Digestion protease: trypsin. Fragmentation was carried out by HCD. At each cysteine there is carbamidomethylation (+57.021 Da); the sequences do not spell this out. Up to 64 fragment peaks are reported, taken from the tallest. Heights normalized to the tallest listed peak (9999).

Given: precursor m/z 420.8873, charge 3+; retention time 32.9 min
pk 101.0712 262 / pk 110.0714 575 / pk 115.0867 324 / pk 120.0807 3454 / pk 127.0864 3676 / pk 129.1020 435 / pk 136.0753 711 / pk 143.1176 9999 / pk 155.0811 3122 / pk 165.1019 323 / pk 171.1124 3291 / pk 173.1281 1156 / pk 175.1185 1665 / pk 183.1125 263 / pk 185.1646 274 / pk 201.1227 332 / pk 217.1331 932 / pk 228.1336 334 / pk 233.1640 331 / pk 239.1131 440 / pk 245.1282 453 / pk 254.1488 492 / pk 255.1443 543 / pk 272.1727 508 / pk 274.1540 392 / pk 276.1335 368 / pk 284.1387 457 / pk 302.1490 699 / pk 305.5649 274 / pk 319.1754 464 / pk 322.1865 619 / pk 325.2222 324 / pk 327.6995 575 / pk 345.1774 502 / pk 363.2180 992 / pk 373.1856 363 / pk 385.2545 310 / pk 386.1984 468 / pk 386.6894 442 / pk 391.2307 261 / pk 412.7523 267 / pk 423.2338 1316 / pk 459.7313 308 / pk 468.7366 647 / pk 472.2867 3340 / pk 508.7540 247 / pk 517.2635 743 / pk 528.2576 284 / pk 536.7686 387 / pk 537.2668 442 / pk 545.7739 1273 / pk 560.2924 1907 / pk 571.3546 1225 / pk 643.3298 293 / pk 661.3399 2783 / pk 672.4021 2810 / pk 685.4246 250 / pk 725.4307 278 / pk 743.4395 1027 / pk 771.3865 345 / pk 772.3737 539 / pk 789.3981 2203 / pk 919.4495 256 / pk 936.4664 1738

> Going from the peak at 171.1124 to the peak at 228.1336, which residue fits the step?
The gap comes to 57.0212. The residue that fits is glycine (G), residue mass 57.0215.

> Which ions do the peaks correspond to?
175.1185 is y1 +R, 322.1865 is y2 +F, 423.2338 is y3 +T, 560.2924 is y4 +H, 661.3399 is y5 +T, 789.3981 is y6 +Q, 936.4664 is y7 +F, 468.7366 is y7^2, 517.2635 is y8^2 +P, 345.1774 is y8^3, 545.7739 is y9^2 +G, 171.1124 is b2 +AV, 228.1336 is b3 +G, 643.3298 is y5-18, 771.3865 is y6-18, 772.3737 is y6-17, 386.1984 is y6-18^2, 386.6894 is y6-17^2, 459.7313 is y7-18^2, 508.7540 is y8-17^2, 536.7686 is y9-18^2, 143.1176 is a2, 127.0864 is int(GP-28), 155.0811 is int(GP), 217.1331 is int(PF-28), 239.1131 is int(TH), 245.1282 is int(PF), 254.1488 is int(VGP), 276.1335 is int(FQ), 302.1490 is int(GPF), 373.1856 is int(PFQ), 101.0712 is Q immonium, 110.0714 is H immonium, 120.0807 is F immonium, 537.2668 is y9-18^2 M+1

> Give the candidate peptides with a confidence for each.
AVGPFQTHTFR (confident, 99%)